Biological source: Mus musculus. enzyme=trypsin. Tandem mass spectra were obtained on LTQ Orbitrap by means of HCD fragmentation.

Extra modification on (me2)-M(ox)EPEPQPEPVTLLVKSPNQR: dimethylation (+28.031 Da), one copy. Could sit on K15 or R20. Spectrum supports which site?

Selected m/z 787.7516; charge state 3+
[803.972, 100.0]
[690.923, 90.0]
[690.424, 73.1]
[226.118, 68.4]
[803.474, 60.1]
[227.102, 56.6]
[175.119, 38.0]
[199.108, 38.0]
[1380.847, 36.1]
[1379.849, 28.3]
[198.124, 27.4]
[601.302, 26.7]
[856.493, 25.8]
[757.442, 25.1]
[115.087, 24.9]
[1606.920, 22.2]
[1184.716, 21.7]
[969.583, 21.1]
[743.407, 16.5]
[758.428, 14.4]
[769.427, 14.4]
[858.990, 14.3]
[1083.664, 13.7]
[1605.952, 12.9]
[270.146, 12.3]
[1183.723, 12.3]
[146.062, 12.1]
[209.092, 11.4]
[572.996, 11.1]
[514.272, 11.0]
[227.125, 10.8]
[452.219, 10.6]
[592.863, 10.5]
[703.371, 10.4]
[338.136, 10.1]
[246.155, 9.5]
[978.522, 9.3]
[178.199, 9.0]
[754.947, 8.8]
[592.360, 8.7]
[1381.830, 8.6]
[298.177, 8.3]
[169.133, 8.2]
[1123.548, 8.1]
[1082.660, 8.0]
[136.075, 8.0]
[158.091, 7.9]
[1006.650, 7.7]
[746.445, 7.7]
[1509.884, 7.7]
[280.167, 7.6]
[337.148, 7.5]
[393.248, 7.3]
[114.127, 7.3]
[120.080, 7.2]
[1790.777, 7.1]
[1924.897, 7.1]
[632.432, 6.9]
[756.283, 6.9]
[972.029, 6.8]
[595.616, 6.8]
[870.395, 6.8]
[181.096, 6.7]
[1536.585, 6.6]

There is a fit between y1 at 175.119, y4 at 514.272 and y5 at 601.302 and K15, and none between y1 at 175.119, y4 at 514.272 and y5 at 601.302 and R20. The modified residue is K15: (me2)-M(ox)EPEPQPEPVTLLVK(me2)SPNQR.

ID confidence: 0.90
Annotated peaks: 158.091 is y1-NH3; 175.119 is y1; 280.167 is int PVT-H2O; 298.177 is int PVT; 514.272 is y4; 592.360 is y10^2; 592.863 is y10^2 13C; 601.302 is y5; 690.424 is y12^2; 690.923 is y12^2 13C; 754.947 is y13^2; 757.442 is y6; 803.474 is y14^2; 803.972 is y14^2 13C; 856.493 is y7; 858.990 is y15-NH3^2; 969.583 is y8; 972.029 is y17-NH3^2; 1082.660 is y9; 1183.723 is y10; 1379.849 is y12; 1380.847 is y12 13C; 1605.952 is y14